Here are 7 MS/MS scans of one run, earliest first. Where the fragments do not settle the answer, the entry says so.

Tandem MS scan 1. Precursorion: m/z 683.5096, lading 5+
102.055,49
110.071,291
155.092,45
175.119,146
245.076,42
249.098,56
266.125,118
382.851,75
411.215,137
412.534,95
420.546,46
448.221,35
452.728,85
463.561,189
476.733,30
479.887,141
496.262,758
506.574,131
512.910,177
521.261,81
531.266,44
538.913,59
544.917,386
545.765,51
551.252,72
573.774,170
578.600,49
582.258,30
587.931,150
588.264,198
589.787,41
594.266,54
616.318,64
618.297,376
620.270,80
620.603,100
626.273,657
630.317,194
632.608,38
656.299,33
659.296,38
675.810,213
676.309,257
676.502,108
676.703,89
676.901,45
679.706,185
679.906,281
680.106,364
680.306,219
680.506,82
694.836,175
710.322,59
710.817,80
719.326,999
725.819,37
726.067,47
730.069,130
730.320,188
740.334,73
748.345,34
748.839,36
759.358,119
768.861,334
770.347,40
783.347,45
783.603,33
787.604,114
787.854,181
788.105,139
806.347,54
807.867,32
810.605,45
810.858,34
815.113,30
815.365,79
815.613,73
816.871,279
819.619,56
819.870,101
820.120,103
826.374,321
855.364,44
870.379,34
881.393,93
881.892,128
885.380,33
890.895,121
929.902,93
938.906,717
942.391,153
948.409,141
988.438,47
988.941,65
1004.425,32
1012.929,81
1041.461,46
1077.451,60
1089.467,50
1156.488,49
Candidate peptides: {"HQAHRHQGHGIEEDEDVSDGHHHRDPSHR selected as M+1": "firm"}
PTMs: none; Chemical formula: C138H202N56O48; Order not shown by the fragments: H1-Q2, A3-R5, H6-Q7, H9-G10, H23-D25, P26-H28
Marked peaks: 719.326: y12++ | 496.262: y4 | 938.906: b16++ | 626.273: b16+++ | 544.917: b14+++ | 618.297: y10++ | 680.106: prec-NH3^5 M+1 | 768.861: y13++ | 826.374: y14++ | 110.071: immonium H | 679.906: prec-NH3^5 | 816.871: b14++ | 676.309: y11++ M+1 | 680.306: prec-NH3^5 M+2 | 675.810: y11++ | 588.264: b15+++ M+1 | 630.317: b5 | 463.561: b12+++ | 679.706: prec-H2O^5 | 512.910: y13+++ | 694.836: b12++ | 573.774: b10++ | 587.931: b15+++ | 175.119: y1 | 948.409: y16++ | 479.887: y12+++ | 506.574: b13+++ | 881.892: y15-H2O++ | 890.895: y15++ | 759.358: b13++ | 266.125: b2 | 412.534: y10+++ | 881.393: b15++ | 929.902: b16-H2O++ | 452.728: y7++ | 680.506: prec-NH3^5 M+3 | 521.261: y8++ | 1012.929: y17++ | 710.817: y12-NH3++ | 382.851: b10+++ | 551.252: y14+++ | 988.941: b17++ M+1 | 1077.451: y18++ | 710.322: y12-H2O++ | 249.098: b2-NH3 | 594.266: y15+++ | 1089.467: b19++ | 102.055: immonium E | 988.438: b17++ | 420.546: b11+++ | 245.076: internal-ED | 589.787: y9++ | 632.608: y16+++ | 659.296: b17+++ | 448.221: b7++ | 1004.425: y17-NH3++ | 807.867: b14-H2O++ | 476.733: b8++

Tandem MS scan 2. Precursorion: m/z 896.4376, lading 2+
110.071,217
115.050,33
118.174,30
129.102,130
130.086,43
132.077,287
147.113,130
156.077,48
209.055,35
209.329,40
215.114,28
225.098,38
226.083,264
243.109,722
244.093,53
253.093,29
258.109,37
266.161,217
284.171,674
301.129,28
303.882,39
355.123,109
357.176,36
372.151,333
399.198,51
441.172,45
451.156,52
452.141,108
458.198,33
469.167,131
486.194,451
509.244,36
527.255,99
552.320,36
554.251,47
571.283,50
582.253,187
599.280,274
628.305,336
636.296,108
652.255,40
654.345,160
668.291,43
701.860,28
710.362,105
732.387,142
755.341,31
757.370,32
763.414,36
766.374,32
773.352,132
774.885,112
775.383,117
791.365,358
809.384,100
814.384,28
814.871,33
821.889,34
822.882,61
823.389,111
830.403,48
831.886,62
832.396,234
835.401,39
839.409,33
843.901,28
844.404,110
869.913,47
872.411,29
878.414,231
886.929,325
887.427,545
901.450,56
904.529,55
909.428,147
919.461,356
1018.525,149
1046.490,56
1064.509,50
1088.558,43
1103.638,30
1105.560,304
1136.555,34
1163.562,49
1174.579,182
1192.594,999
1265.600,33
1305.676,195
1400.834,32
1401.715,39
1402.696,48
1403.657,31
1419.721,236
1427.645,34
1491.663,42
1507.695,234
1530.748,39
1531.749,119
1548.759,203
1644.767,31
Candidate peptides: {"NQENISSVKYTQDHK selected as M+1": "firm"}
PTMs: none; Chemical formula: C75H119N23O28; Order not shown by the fragments: N1-Q2
Marked peaks: 1192.594: y10 | 243.109: b2 | 284.171: y2 | 887.427: prec-NH3++ | 486.194: b4 | 791.365: y6 | 919.461: y7 | 628.305: y5 | 372.151: b3 | 886.929: prec-H2O++ | 1105.560: y9 | 599.280: b5 | 226.083: b2-NH3 | 1419.721: y12 | 1507.695: b13 | 110.071: immonium H | 266.161: y2-H2O | 1548.759: y13 | 1305.676: y11 | 582.253: b5-NH3 | 1174.579: y10-H2O | 1018.525: y8 | 469.167: b4-NH3 | 129.102: y1-H2O | 147.113: y1 | 1531.749: y13-NH3 | 775.383: y13++ M+1 | 774.885: y13++ | 823.389: b14++ M+1 | 355.123: b3-NH3 | 710.362: y12++ | 527.255: y4 | 822.882: b14++ | 901.450: y7-H2O | 244.093: internal-EN | 399.198: y3 | 571.283: a5 | 1163.562: b10 | 830.403: y14-NH3++ | 1402.696: y12-NH3 | 668.291: b6-H2O | 130.086: y1-NH3 | 1530.748: y13-H2O | 1401.715: y12-H2O | 225.098: b2-H2O | 258.109: internal-QE | 509.244: y4-H2O | 357.176: internal-ENI | 458.198: a4 | 766.374: y13-NH3++ | 1644.767: b14 | 253.093: internal-DH | 872.411: b8 | 215.114: a2

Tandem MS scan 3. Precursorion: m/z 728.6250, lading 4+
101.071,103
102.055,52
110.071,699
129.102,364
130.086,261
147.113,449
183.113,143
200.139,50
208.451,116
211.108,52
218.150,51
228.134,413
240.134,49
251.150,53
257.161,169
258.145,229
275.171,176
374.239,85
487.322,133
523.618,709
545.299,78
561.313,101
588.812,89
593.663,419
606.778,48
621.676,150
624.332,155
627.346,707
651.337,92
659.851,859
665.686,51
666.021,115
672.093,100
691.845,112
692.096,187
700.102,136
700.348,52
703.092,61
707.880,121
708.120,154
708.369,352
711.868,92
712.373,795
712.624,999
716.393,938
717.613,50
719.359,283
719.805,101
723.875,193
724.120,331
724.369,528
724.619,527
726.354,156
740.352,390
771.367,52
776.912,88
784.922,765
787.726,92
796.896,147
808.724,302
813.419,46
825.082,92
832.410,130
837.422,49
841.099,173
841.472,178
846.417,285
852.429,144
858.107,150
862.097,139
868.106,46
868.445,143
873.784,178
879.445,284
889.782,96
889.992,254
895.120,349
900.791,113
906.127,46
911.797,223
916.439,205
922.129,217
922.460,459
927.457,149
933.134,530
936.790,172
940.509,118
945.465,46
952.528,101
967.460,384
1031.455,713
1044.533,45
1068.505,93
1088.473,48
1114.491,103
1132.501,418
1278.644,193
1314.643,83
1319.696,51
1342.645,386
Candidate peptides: {"INVM[+15.9949]NRGDDTPLHLAASHGHRDIVQK selected as M+1": "firm"}
PTMs: oxidation on M4; Chemical formula: C122H200N42O39S; Order not shown by the fragments: M4-D8, G19-D22
Marked peaks: 712.624: prec-CH4SO++++ M+1 | 716.393: y13++ | 659.851: y12++ | 712.373: prec-CH4SO++++ | 784.922: y14++ | 1031.455: b9 | 523.618: y14+++ | 627.346: y17+++ | 110.071: immonium H | 933.134: y25+++ | 724.369: prec-NH3++++ M+1 | 724.619: prec-NH3++++ M+2 | 922.460: b25+++ M+1 | 147.113: y1 | 593.663: y16+++ | 1132.501: b10 | 228.134: b2 | 740.352: b13++ | 1342.645: b12 | 967.460: b9-CH4SO | 129.102: y1-H2O | 895.120: y24+++ | 724.120: prec-NH3++++ | 808.724: b22+++ | 846.417: b23+++ | 879.445: b24+++ | 130.086: y1-NH3 | 889.992: y16++ | 258.145: y2-NH3 | 922.129: b25+++ | 1278.644: b12-CH4SO | 723.875: prec-H2O++++ | 841.472: y15++ | 275.171: y2 | 257.161: y2-H2O | 624.332: y11++ | 796.896: b14++ | 852.429: b8-CH4SO | 862.097: y23+++ | 700.102: y25++++ | 487.322: y4 | 832.410: b15++ | 707.880: y13-NH3++ | 940.509: y17++ | 666.021: y18+++ M+1 | 1114.491: b10-H2O | 101.071: immonium Q | 561.313: y15+++ | 952.528: y8 | 1068.505: b20-NH3++ | 651.337: y12-NH3++ | 588.812: y10++ | 374.239: y3 | 1314.643: a12 | 545.299: y9++ | 251.150: internal-LH | 211.108: b2-NH3 | 700.348: y25++++ M+1 | 665.686: y18+++ | 200.139: a2

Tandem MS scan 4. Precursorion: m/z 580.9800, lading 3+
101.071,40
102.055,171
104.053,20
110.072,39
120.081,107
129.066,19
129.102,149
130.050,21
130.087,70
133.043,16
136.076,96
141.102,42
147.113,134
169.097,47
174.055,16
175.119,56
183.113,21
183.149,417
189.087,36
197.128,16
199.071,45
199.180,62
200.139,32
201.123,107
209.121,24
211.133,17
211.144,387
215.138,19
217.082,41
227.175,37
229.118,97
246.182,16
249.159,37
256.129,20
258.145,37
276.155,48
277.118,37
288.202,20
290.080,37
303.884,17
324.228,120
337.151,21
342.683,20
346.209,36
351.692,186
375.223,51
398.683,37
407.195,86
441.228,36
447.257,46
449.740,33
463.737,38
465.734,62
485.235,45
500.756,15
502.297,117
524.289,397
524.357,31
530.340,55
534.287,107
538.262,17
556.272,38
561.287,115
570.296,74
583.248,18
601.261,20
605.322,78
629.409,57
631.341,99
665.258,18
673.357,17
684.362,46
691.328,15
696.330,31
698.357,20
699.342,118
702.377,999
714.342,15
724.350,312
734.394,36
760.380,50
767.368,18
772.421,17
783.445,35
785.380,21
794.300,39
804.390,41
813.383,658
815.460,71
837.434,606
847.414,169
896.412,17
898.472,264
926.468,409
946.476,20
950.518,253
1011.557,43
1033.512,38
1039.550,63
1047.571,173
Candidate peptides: {"DGRGALQ[+0.9840]NIIPASTGAAK": "tentative", "DGRGALQN[+0.9840]IIPASTGAAK": "tentative"}
Positional isomers that this scan does not fully resolve.
Marked peaks under the best match: 702.377: y8 | 813.383: b8 | 926.468: b9 | 898.472: a9 | 351.692: y8++ | 129.102: y1-H2O | 147.113: y1 | 324.228: internal-IIP | 699.342: b7 | 201.123: y2-NH3 | 534.287: y6 | 407.195: b8++ | 605.322: y7 | 570.296: b6 | 815.460: y9 | 130.087: y1-NH3 | 1039.550: b10 | 684.362: y8-H2O | 447.257: y5 | 485.235: internal-PASTGA | 1011.557: a10 | 463.737: b9++ | 398.683: b8-NH3++ | 346.209: y4 | 200.139: y2-H2O | 342.683: y8-H2O++ | 698.357: b14++ | 256.129: internal-PAS

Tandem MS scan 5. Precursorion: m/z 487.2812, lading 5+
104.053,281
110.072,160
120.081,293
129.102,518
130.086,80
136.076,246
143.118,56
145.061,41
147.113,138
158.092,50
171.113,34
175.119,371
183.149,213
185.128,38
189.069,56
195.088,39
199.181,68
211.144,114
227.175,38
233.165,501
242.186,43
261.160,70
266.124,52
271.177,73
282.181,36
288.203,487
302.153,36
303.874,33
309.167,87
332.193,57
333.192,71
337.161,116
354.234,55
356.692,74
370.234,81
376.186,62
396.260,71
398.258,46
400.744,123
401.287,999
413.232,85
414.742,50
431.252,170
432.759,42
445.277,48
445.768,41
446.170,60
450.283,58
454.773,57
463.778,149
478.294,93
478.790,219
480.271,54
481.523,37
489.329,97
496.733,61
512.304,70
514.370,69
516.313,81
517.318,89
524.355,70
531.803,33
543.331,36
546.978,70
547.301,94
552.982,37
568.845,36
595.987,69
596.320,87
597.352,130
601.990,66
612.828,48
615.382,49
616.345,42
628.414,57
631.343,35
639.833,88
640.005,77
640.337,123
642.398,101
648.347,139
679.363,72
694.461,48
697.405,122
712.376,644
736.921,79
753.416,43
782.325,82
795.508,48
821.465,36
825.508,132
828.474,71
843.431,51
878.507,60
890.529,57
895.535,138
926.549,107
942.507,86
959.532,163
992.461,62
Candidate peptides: {"MGLKGPLKTPIAAGHPSM[+15.9949]NLLLR selected as M+1": "good", "MGLKGPLKTPIAAGHP[+15.9949]SMNLLLR selected as M+1": "speculative"}
Positional isomers that this scan does not fully resolve.
PTMs: oxidation on M18; Chemical formula: C108H187N31O28S2; Order not shown by the fragments: M1-G2, K4-L7, A13-H15, P16-S17
Marked peaks under the best match: 401.287: y3 | 288.203: y2 | 175.119: y1 | 104.053: immonium M | 959.532: y8 | 110.072: immonium H | 463.778: b9++ | 648.347: y12++ | 895.535: y8-CH4SO | 825.508: b8 | 640.337: b19+++ M+1 | 697.405: b7 | 337.161: internal-AAGH | 926.549: b9 | 547.301: internal-PIAAGH | 639.833: y12-NH3++ | 942.507: y8-NH3 | 736.921: b15++ | 640.005: b19+++ | 271.177: y2-NH3 | 396.260: internal-LKGP | 512.304: b10++ | 514.370: y4 | 601.990: b18+++ | 446.170: internal-PSM[+15.9949]N | 628.414: y5 | 454.773: b9-H2O++ | 189.069: b2 | 480.271: y8++ | 266.124: internal-AGH | 158.092: y1-NH3 | 612.828: y11++ | 753.416: y14++ | 616.345: y12-CH4SO++ | 552.982: b17+++ | 568.845: b11++ | 302.153: b3 | 282.181: internal-PIA

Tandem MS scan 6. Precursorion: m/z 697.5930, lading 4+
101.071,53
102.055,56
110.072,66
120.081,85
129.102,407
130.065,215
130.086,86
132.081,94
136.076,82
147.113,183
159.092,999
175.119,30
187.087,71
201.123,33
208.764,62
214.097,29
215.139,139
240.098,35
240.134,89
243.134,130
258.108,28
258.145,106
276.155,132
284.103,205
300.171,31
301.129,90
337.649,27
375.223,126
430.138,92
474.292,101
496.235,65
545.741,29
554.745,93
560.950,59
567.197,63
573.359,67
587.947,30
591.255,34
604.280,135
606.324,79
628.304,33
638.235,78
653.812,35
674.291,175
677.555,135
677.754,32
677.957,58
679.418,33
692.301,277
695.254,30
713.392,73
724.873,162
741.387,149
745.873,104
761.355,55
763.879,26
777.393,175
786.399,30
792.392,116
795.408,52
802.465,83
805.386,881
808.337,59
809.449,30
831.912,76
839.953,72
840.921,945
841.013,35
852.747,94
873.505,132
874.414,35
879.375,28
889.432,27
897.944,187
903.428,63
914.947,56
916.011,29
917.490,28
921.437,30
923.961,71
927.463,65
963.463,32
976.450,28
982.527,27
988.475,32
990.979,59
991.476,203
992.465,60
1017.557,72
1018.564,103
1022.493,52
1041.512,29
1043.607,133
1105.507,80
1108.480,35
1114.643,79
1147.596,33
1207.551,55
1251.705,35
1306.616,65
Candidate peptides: {"M[+15.9949]RGETTLWNPGC[+57.0215]DHAGIATQVVVEK selected as M+2": "firm"}
PTMs: oxidation on M1 and carbamidomethylation on C12; Chemical formula: C118H189N35O39S2; Order not shown by the fragments: M1-T5, C12-D13, G16-I17, T19-Q20
Marked peaks: 159.092: immonium W | 840.921: y16++ | 805.386: b7 | 129.102: y1-H2O | 692.301: b6 | 991.476: y18++ M+1 | 897.944: y17++ | 147.113: y1 | 674.291: b6-H2O | 777.393: a7 | 741.387: b7-CH4SO | 215.139: internal-TL | 1043.607: y10 | 873.505: y8 | 276.155: y2 | 375.223: y3 | 792.392: y15++ | 258.145: y2-H2O | 474.292: y4 | 430.138: internal-PGC[+57.0215]D | 301.129: internal-WN | 130.086: y1-NH3 | 802.465: y7 | 1105.507: b9 | 1114.643: y11 | 638.235: internal-PGC[+57.0215]DHA | 831.912: y16-H2O++ | 573.359: y5 | 110.072: immonium H | 927.463: b8-CH4SO | 496.235: b8++ | 567.197: internal-PGC[+57.0215]DH | 990.979: y18++ | 560.950: y16+++ | 102.055: immonium E | 101.071: immonium Q | 1251.705: y12 | 591.255: b5 | 628.304: b6-CH4SO | 300.171: internal-LW | 1041.512: b9-CH4SO | 337.649: b6-H2O++ | 889.432: y17-NH3++ | 763.879: y14++

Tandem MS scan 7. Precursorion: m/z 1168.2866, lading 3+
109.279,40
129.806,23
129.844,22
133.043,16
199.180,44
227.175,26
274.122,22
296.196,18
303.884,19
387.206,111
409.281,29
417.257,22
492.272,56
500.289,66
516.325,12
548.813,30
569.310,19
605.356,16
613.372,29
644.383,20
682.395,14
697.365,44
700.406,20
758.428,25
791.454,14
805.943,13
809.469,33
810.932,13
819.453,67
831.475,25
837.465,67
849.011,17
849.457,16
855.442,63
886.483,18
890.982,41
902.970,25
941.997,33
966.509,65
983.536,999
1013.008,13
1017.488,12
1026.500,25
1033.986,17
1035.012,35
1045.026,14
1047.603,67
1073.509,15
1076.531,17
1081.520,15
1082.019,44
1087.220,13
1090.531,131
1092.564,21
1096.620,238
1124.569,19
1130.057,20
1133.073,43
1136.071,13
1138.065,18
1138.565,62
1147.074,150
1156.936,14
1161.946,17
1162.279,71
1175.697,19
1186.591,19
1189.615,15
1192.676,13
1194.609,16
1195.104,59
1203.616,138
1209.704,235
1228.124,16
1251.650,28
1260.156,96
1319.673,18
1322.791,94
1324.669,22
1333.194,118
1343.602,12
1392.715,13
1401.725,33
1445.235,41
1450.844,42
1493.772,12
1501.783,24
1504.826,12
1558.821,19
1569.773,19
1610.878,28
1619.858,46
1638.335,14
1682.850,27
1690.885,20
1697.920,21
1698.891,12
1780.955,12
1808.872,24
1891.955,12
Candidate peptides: {"IIC[+57.0215]ILSHPIKNTNDANSC[+57.0215]QIIIPQNQVNRK selected as M+1": "firm"}
PTMs: carbamidomethylation on C3 and carbamidomethylation on C18; Chemical formula: C149H253N47O46S2; Order not shown by the fragments: P8-I9, N11-N13, N28-K30
Marked peaks: 983.536: y8 | 1096.620: y9 | 1209.704: y10 | 1147.074: b20++ | 1203.616: b21++ | 1090.531: b19++ | 1333.194: y23++ | 387.206: b3 | 1260.156: b22++ | 1322.791: y11 | 1162.279: prec-NH3+++ | 819.453: b7-H2O | 1047.603: b9 | 837.465: b7 | 500.289: b4 | 966.509: y8-NH3 | 1138.565: b20-NH3++ | 1195.104: b21-NH3++ | 492.272: y8++ | 1619.858: b14 | 1082.019: b19-NH3++ | 199.180: a2 | 1450.844: y12 | 1445.235: y25++ | 809.469: a7 | 941.997: y16++ | 1401.725: y24++ | 548.813: y9++ | 613.372: b5 | 1610.878: y13 | 1251.650: b22-NH3++ | 227.175: b2 | 758.428: y6 | 1026.500: b18++ | 902.970: b16++ | 1501.783: y26++ | 1324.669: y23-NH3++ | 274.122: internal-IC[+57.0215] | 417.257: y3 | 1697.920: y14 | 1092.564: y28+++ | 644.383: y5 | 700.406: b6 | 1690.885: b15 | 1175.697: b10 | 886.483: y7 | 1138.065: b20-H2O++ | 1161.946: prec-H2O+++ | 1194.609: b21-H2O++ | 605.356: y10++ | 1228.124: y21++ | 849.457: y14++ | 133.043: immonium C(cam) | 1081.520: b19-H2O++ | 1638.335: y28++ | 682.395: b6-H2O | 1192.676: y10-NH3 | 805.943: y13++ | 1392.715: y24-H2O++ | 1493.772: b26++ | 516.325: y4 | 1017.488: b18-H2O++ | 1504.826: b13 | 1891.955: b17

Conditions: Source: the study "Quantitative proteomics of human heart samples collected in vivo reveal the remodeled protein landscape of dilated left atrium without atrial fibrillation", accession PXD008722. Material from Homo sapiens was analysed. Experimental condition: material: right atrium biopsy; clinical group: mitral valve regurgitation; fraction: 7. The sample was digested using trypsin. Fragmentation: HCD; instrument: Q Exactive.